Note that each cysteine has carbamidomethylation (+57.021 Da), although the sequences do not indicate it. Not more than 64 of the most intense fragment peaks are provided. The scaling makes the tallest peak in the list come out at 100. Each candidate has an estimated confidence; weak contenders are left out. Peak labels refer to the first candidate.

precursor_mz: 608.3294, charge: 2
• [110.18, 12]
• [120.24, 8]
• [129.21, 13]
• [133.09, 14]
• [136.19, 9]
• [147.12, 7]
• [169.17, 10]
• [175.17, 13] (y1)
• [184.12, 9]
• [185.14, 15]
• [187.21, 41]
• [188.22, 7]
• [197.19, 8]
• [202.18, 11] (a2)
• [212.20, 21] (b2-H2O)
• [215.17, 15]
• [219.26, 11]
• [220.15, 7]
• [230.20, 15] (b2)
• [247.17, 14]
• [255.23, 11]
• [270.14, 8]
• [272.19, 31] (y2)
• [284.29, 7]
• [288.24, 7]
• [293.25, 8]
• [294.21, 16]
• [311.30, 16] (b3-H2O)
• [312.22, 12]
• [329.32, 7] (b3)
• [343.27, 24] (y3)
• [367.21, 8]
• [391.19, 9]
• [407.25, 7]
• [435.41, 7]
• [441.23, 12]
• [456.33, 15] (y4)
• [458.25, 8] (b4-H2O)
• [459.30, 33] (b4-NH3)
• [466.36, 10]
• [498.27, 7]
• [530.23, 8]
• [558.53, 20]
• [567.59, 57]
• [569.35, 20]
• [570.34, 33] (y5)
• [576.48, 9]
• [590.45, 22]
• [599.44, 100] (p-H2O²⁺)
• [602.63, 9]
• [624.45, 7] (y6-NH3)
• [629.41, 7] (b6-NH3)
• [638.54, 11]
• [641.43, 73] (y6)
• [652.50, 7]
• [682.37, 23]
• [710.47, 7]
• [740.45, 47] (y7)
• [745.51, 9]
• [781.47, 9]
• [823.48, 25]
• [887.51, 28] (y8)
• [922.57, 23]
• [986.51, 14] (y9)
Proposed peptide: QTVM(ox)VANLAPR 0.99
Modifications: oxidation on M4
Precursor mass error: +0.1 ppm
Intensity explained: 46%
Bond coverage: 9 of 10
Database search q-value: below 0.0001
Observed mass: 1214.644 Da

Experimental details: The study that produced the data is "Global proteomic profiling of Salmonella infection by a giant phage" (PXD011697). organism=Salmonella phage SPN3US. The sample: material: cells; medium: M9CA medium with glucose. The protease used was trypsin. Instrument = Orbitrap Fusion Lumos. The fragment scans are low resolution (about ±0.5 m/z).